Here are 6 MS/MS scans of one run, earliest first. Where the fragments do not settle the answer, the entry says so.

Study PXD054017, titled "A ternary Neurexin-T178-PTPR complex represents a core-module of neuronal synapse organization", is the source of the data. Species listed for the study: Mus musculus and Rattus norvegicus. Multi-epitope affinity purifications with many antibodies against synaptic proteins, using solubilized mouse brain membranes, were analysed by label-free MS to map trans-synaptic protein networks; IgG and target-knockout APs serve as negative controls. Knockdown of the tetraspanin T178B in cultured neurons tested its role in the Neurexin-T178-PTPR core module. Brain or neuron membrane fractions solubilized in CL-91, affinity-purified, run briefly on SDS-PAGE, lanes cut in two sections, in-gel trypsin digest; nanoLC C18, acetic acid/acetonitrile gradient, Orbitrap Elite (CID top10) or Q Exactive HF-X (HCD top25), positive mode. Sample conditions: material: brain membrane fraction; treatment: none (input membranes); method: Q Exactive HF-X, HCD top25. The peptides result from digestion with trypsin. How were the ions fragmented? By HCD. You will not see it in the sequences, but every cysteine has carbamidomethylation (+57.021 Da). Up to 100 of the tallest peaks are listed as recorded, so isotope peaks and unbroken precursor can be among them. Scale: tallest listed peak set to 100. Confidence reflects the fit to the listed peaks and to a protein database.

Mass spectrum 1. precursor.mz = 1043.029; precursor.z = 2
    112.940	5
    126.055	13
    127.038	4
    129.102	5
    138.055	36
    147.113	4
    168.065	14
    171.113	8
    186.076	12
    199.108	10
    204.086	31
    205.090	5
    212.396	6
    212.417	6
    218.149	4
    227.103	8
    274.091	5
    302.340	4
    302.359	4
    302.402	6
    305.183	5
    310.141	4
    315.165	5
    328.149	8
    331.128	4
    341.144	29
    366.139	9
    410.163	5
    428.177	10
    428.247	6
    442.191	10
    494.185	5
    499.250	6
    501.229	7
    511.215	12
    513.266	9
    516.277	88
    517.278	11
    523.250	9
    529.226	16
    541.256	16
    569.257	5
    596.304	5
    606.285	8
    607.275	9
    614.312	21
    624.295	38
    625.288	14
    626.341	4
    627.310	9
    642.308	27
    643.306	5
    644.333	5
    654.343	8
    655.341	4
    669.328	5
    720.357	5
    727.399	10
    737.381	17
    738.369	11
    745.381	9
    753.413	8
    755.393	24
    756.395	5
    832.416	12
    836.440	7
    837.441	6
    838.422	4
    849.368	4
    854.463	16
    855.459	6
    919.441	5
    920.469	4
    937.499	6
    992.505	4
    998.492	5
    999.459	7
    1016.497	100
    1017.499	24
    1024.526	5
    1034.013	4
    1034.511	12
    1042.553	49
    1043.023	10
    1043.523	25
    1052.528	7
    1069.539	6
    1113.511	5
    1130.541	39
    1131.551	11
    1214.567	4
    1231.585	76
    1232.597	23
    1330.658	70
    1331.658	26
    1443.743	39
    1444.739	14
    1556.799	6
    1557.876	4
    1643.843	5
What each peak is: 147.11 (y1+ +K), 218.15 (y2+ +A), 305.18 (y3+ +S), 516.28 (y5+ +PN), 644.33 (y6+ +Q), 745.38 (y7+ +T), 832.42 (y8+ +S), 919.44 (y9+ +S), 1016.50 (y10+ +P), 1130.54 (y11+ +N), 1231.59 (y12+ +T), 1330.66 (y13+ +V), 1443.74 (y14+ +I), 1643.84 (y16+ +SL), 992.51 (y19++ +PEN), 199.11 (b2+ +TP), 328.15 (b3+ +E), 442.19 (b4+ +N), 529.23 (b5+ +S), 642.31 (b6+ +L), 755.39 (b7+ +I), 854.46 (b8+ +V), 1069.54 (b10+ +TN), 129.10 (y1-H2O+), 499.25 (y5-NH3+), 627.31 (y6-NH3+), 998.49 (y10-H2O+), 999.46 (y10-NH3+), 1113.51 (y11-NH3+), 1214.57 (y12-NH3+), 310.14 (b3-H2O+), 511.22 (b5-H2O+), 624.30 (b6-H2O+), 625.29 (b6-NH3+), 737.38 (b7-H2O+), 738.37 (b7-NH3+), 836.44 (b8-H2O+), 937.50 (b9-H2O+), 1052.53 (b10-NH3+), 171.11 (a2+), 501.23 (a5+), 614.31 (a6+), 727.40 (a7+), 1034.01 (p-H2O++), 1034.51 (p-NH3++), 1043.02 (p++), 227.10 (internal PE), 315.17 (internal NSL), 331.13 (internal ENS), 341.14 (internal PEN), 428.18 (internal PENS), 428.25 (internal NSLI), 541.26 (internal PENSL), 654.34 (internal PENSLI), 517.28 (y5+ isotope), 643.31 (b6+ isotope), 655.34 (internal PENSLI isotope), 756.40 (b7+ isotope), 837.44 (b8-H2O+ isotope), 855.46 (b8+ isotope), 1017.50 (y10+ isotope), 1131.55 (y11+ isotope), 1232.60 (y12+ isotope), 1331.66 (y13+ isotope), 1444.74 (y14+ isotope)
Ranked matches:
1) TPENSLIVTNPSSTQPNSAK	99%
Precursor neutral mass: 2084.043 Da

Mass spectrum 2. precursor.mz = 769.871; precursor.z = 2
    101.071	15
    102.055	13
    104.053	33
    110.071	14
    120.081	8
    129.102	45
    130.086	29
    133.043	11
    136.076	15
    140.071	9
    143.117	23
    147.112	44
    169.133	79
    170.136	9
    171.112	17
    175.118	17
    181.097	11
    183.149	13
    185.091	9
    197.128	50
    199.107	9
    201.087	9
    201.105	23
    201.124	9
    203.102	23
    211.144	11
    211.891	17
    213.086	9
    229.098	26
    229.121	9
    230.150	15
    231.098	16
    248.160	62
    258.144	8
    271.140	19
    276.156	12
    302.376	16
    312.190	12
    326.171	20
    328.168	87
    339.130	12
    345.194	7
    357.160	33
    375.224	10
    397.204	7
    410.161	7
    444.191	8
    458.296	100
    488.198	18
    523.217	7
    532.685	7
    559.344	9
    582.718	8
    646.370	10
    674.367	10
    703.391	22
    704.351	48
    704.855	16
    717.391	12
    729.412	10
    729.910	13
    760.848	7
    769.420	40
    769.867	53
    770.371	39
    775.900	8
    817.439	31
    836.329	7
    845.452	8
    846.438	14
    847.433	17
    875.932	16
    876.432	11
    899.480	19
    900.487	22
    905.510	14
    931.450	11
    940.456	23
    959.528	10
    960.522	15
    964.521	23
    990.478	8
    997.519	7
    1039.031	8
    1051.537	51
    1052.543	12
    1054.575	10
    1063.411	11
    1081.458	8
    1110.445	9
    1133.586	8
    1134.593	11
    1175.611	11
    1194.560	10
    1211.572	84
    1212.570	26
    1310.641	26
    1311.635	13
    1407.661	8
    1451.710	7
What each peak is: 147.11 (y1+ +K), 248.16 (y2+ +T), 458.30 (y4+ +PI), 559.34 (y5+ +T), 646.37 (y6+ +S), 703.39 (y7+ +G), 817.44 (y8+ +N), 964.52 (y9+ +F), 1051.54 (y10+ +S), 1211.57 (y11+ +C), 1310.64 (y12+ +V), 704.35 (y13++ +P), 229.10 (b2+ +MP), 328.17 (b3+ +V), 488.20 (b4+ +C), 836.33 (b7+ +SFN), 129.10 (y1-H2O+), 130.09 (y1-NH3+), 230.15 (y2-H2O+), 1194.56 (y11-NH3+), 201.11 (a2+), 769.87 (p++), 169.13 (internal PV-CO), 171.11 (internal TP-CO), 181.10 (internal TP-H2O), 183.15 (internal PI-CO), 197.13 (internal PV), 199.11 (internal TP), 211.14 (internal PI), 312.19 (internal TPI), 357.16 (internal PVC), 444.19 (internal PVCS), 104.05 (M immonium), 120.08 (F immonium), 133.04 (C(cam) immonium), 170.14 (internal PV-CO isotope), 704.86 (y13++ isotope), 770.37 (p++ isotope), 1052.54 (y10+ isotope), 1212.57 (y11+ isotope), 1311.64 (y12+ isotope)
Ranked matches:
1) MPVCSFNGSTPITK	99%
Taxon: Mus musculus; Precursor neutral mass: 1537.727 Da

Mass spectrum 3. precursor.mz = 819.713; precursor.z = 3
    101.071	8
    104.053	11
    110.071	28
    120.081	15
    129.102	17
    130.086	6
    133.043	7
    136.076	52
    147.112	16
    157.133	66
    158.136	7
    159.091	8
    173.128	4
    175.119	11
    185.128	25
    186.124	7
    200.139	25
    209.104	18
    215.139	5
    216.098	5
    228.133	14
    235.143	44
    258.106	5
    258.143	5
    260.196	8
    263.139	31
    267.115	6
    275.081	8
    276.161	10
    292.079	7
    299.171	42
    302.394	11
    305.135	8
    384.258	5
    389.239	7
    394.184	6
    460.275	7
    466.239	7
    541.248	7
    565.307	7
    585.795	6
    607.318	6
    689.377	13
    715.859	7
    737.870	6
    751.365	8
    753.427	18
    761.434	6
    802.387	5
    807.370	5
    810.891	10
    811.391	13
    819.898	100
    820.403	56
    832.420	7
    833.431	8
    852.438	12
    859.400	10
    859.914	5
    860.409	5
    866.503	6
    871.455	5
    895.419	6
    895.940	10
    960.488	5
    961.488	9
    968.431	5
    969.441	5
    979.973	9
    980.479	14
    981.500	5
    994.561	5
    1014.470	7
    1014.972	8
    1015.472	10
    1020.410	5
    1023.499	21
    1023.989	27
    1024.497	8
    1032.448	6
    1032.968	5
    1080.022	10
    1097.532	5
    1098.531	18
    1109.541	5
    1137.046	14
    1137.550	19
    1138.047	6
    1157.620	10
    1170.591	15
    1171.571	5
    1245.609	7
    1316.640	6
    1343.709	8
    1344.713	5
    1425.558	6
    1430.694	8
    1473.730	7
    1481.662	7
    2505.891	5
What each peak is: 147.11 (y1+ +K), 260.20 (y2+ +I), 753.43 (y6+), 866.50 (y7+ +I), 994.56 (y8+ +Q), 1157.62 (y9+ +Y), 1343.71 (y10+ +W), 895.42 (y14++), 1032.45 (y16++ +CN), 263.14 (b2+ +VY), 394.18 (b3+ +M), 129.10 (y1-H2O+), 130.09 (y1-NH3+), 235.14 (a2+), 101.07 (Q immonium), 104.05 (M immonium), 110.07 (H immonium), 133.04 (C(cam) immonium), 136.08 (Y immonium), 159.09 (W immonium), 1344.71 (y10+ isotope)
Ranked matches:
1) VYMCNTESEWYQIHENIIK	99%
Precursor neutral mass: 2456.117 Da

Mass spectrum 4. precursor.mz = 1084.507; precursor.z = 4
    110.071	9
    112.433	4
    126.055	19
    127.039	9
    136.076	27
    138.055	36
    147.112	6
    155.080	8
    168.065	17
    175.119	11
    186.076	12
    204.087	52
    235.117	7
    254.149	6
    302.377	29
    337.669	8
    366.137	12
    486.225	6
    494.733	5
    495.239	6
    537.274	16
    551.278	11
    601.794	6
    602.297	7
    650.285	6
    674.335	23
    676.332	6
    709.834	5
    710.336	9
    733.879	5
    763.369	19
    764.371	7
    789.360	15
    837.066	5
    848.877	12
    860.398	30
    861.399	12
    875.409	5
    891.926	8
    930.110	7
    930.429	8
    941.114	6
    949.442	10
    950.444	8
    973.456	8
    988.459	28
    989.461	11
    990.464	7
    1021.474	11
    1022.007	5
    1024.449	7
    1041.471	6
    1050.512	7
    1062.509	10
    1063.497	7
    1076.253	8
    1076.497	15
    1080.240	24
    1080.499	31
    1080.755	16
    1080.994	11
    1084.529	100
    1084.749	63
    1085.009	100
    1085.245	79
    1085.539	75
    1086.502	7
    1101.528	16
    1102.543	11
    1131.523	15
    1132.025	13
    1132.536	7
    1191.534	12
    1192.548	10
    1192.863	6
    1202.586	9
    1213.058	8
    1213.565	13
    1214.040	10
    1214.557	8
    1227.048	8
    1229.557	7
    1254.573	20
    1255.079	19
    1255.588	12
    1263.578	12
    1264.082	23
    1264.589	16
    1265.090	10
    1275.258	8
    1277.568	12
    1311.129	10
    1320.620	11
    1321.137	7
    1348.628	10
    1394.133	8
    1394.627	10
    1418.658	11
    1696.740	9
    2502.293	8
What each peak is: 175.12 (y1+ +R), 537.27 (y4+ +FNT), 674.34 (y5+ +H), 337.67 (y5++), 789.36 (y6+ +D), 860.40 (y7+ +A), 988.46 (y8+ +Q), 494.73 (y8++), 1101.53 (y9+ +L), 551.28 (y9++), 1202.59 (y10+ +T), 601.79 (y10++), 1418.66 (y12+ +SE), 709.83 (y12++), 1696.74 (y14+ +YD), 848.88 (y14++), 1394.13 (y24++), 1191.53 (y31+++), 155.08 (b2+ +GP), 254.15 (b3+ +V), 650.29 (b7+), 763.37 (b8+ +L), 949.44 (b10+ +GE), 1062.51 (b11+ +I), 891.93 (b17++), 1021.47 (b20++ +TAS), 1131.52 (b22++ +GY), 1213.06 (b23++ +Y), 1263.58 (b24++ +T), 486.23 (y8-NH3++), 1041.47 (b21-NH3++), 1254.57 (b24-H2O++), 1311.13 (b25-H2O++), 1080.24 (p-NH3++++), 235.12 (internal PH), 110.07 (H immonium), 136.08 (Y immonium), 495.24 (y8++ isotope), 602.30 (y10++ isotope), 710.34 (y12++ isotope), 764.37 (b8+ isotope), 861.40 (y7+ isotope), 950.44 (b10+ isotope), 989.46 (y8+ isotope), 990.46 (y8+ 2nd isotope), 1063.50 (b11+ isotope), 1080.50 (p-NH3++++ isotope), 1080.76 (p-NH3++++ 2nd isotope), 1080.99 (p-NH3++++ 3rd isotope), 1102.54 (y9+ isotope), 1132.03 (b22++ isotope), 1132.54 (b22++ 2nd isotope), 1213.57 (b23++ isotope), 1255.08 (b24-H2O++ isotope), 1255.59 (b24-H2O++ 2nd isotope), 1264.08 (b24++ isotope), 1264.59 (b24++ 2nd isotope), 1265.09 (b24++ 3rd isotope), 1394.63 (y24++ isotope)
Ranked matches:
1) GPVGDSHLGEIWVNSPHTASGYYTIYDSETLQADHFNTR	99%
Precursor neutral mass: 4333.999 Da

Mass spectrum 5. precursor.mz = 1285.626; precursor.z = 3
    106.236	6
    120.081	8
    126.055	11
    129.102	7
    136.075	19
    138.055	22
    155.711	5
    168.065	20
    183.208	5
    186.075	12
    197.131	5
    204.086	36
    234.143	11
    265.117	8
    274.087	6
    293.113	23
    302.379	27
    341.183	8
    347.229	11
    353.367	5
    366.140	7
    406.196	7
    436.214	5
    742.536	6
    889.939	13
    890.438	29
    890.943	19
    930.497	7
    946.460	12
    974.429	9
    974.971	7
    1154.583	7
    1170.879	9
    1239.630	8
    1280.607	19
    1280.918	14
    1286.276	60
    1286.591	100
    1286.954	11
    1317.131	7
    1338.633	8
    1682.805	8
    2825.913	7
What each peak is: 234.14 (y2+ +SK), 347.23 (y3+ +L), 930.50 (y8+), 1154.58 (y10+ +SH), 889.94 (y15++), 293.11 (b2+ +YE), 406.20 (b3+ +I), 129.10 (y1-H2O+), 265.12 (a2+), 341.18 (internal PDK), 120.08 (F immonium), 136.08 (Y immonium)
Ranked matches:
1) YEISPDKEYVLFSYNVEPVYQHSHTGYYVLSK	60%
Precursor neutral mass: 3853.856 Da

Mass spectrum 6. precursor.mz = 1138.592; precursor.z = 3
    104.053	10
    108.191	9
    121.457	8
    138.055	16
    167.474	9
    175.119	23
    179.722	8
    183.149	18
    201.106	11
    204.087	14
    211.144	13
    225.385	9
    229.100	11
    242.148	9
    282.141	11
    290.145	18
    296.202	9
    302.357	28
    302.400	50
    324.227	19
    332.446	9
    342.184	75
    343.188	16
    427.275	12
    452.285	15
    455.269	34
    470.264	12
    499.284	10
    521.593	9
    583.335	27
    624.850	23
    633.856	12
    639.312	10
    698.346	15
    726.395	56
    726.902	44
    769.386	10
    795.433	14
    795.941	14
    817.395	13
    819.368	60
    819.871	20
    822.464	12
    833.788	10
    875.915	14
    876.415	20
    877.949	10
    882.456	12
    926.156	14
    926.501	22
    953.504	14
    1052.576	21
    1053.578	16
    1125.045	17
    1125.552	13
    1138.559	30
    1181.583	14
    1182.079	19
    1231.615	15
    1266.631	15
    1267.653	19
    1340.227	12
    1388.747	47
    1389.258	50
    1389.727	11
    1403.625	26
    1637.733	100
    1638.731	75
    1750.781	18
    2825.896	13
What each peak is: 175.12 (y1+ +R), 290.15 (y2+ +D), 1403.63 (y12+), 1637.73 (y14+ +PH), 819.37 (y14++), 1750.78 (y15+ +I), 875.92 (y15++), 1125.05 (y20++), 1181.58 (y21++ +L), 1266.63 (y23++ +AV), 229.10 (b2+ +MP), 342.18 (b3+ +I), 455.27 (b4+ +I), 583.34 (b5+ +Q), 698.35 (b6+ +D), 769.39 (b7+ +A), 882.46 (b8+ +L), 953.50 (b9+ +A), 1052.58 (b10+ +V), 201.11 (a2+), 427.28 (a4+), 183.15 (internal PI-CO), 211.14 (internal PI), 242.15 (internal IQ), 324.23 (internal PII), 452.29 (internal PIIQ), 470.26 (internal IIQD), 104.05 (M immonium), 343.19 (b3+ isotope), 819.87 (y14++ isotope), 876.42 (y15++ isotope), 1053.58 (b10+ isotope), 1125.55 (y20++ isotope), 1182.08 (y21++ isotope), 1638.73 (y14+ isotope)
Ranked matches:
1) MPIIQDALAVLTNAVIIPHSGWENSPLQDDR	99%
Precursor neutral mass: 3412.754 Da